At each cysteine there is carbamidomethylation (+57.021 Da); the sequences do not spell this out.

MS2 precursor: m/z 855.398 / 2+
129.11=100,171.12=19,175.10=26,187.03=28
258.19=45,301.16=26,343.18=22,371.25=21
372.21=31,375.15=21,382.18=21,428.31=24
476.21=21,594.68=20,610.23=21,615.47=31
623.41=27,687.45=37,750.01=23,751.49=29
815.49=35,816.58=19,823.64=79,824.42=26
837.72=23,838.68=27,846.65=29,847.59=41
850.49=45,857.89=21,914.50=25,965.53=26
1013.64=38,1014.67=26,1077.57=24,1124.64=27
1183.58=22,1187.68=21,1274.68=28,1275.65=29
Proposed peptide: AKGEAEGFELSDAEEK - 0.55 or AADIGVAM(+15.99)GQTGTDVCK - 0.15
Neutral mass: 1708.781 Da
Explained peaks for the leading candidate: 129.11 -> y1-H2O, 258.19 -> y2-H2O, 476.21 -> y4, 846.65 -> p-H2O++, 1124.64 -> y10

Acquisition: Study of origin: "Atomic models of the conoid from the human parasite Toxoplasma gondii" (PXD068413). This one is from Toxoplasma gondii. enzyme=trypsin. Measurements were performed with Orbitrap Eclipse as the instrument. Fragments were measured at unit resolution, so match them within 0.5 m/z.